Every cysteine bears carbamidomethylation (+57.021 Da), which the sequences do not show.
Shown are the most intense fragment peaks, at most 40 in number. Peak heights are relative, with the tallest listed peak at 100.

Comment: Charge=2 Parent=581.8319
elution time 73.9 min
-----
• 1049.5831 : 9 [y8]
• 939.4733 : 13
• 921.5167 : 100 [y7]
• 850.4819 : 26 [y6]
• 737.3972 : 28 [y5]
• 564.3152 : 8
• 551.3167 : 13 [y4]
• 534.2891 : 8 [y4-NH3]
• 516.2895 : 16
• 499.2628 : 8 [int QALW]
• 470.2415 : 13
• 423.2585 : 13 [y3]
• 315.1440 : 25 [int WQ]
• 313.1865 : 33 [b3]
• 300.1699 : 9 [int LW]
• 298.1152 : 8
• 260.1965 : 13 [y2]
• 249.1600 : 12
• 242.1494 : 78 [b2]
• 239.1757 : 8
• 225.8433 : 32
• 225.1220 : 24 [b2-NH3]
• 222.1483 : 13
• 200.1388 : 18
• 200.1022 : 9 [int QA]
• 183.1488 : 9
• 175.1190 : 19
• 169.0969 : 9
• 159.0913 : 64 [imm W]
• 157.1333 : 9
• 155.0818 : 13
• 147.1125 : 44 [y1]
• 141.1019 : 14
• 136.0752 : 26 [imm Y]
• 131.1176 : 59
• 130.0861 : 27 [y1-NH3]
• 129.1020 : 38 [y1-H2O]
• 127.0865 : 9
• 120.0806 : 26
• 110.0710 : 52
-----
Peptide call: IQALWQYIK (prob. 0.99)
Mods: none
Elemental formula: C57H87N13O13
Bond coverage: 8 of 8
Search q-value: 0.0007
Protein's organism: Homo sapiens
Specificity: one end was not made by the enzyme

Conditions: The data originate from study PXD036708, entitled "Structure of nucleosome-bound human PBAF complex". The analysed material came from Homo sapiens. The proteins were cleaved with trypsin. Instrument: Q Exactive; fragmentation: HCD.